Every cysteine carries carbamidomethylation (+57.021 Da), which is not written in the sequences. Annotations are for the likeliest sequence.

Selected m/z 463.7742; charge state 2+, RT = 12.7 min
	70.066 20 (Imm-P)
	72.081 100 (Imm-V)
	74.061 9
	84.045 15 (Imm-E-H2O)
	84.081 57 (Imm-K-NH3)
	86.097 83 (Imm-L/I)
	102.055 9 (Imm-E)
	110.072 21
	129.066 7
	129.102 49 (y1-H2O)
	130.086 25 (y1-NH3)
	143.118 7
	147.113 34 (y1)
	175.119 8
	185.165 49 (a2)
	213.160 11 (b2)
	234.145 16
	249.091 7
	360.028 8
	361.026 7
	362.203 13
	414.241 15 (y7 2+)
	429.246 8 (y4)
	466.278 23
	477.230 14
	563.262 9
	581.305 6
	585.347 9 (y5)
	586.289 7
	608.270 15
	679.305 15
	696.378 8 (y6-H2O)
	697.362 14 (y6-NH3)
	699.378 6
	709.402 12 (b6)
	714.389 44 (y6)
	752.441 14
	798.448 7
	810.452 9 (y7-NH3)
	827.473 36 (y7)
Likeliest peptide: VLERPNAK
Match probability: 0.99
Alternative assignments: none
Molecular formula: C40H71N13O12
Calculated monoisotopic mass: 925.5345 Da
Mass error: -0.7 ppm
Intensity explained: 73%
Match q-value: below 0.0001

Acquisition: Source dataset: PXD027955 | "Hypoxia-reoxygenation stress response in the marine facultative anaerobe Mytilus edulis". The sample was sourced from Mytilus edulis. Protease used: trypsin. MS instrument: Q Exactive.